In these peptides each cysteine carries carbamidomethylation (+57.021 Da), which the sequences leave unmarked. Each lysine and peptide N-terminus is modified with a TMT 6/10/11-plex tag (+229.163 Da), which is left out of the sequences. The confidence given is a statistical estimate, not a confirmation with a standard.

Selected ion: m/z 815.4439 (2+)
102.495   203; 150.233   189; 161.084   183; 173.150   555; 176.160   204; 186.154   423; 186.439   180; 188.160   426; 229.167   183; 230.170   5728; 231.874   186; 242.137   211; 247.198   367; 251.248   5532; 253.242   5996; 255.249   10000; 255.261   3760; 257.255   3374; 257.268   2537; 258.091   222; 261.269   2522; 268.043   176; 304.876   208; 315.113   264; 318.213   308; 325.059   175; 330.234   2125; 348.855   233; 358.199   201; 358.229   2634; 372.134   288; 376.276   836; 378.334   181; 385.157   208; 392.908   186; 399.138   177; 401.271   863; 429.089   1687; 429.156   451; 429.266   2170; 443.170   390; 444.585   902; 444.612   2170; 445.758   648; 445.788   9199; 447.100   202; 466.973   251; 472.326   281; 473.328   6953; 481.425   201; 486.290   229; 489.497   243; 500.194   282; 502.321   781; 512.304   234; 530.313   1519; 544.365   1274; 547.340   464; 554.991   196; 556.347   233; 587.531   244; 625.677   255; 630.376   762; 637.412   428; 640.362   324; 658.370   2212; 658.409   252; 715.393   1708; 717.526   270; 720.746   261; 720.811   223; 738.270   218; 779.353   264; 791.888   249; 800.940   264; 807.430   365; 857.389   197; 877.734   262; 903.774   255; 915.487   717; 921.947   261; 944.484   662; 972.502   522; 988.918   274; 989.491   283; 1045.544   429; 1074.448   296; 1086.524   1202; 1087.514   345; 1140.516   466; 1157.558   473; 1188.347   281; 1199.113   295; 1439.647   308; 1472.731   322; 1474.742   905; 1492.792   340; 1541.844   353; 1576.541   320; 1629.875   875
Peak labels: 376.276 -> y1+ +K | 473.328 -> y2+ +P | 544.365 -> y3+ +A | 658.409 -> y4+ +N | 915.487 -> y6+ +PC | 358.229 -> b1+ +Q | 429.266 -> b2+ +A | 530.313 -> b3+ +T | 658.370 -> b4+ +Q | 715.393 -> b5+ +G | 1086.524 -> b8+ +PCN | 1157.558 -> b9+ +A | 512.304 -> b3-H2O+ | 640.362 -> b4-H2O+ | 330.234 -> a1+ | 401.271 -> a2+ | 502.321 -> a3+ | 630.376 -> a4+ | 1629.875 -> p+ | 315.113 -> GPC internal | 372.134 -> PCN internal | 429.156 -> GPCN internal | 443.170 -> QGPC internal | 230.170 -> tag ion
Potential peptides:
- QATQGPCNAPK, probability 99%
Modifications: only the fixed ones
Elemental formula: C63[13C]8H118N18[15N]2O21S
Calculated mass: 1628.8710 Da
Precursor error: +1.4 ppm
Intensity explained: 34%
Backbone bonds with an ion: 9 of 10
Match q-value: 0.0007
Protein match: Enoyl-CoA delta isomerase 2 (A0A3Q2DEZ3)
Protein positions: 73-83
Species: Cyprinodon variegatus

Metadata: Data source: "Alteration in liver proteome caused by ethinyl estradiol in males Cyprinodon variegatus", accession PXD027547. The sample is from Cyprinodon variegatus. Sample conditions: run type: fraction series; material: liver; sex: male; TMT mix: 5 ethinyl estradiol 100 ng/L pools and 5 solvent control (DMSO) pools; time: 7 days exposure. Proteolysis: trypsin. These spectra were measured on LTQ Orbitrap Elite.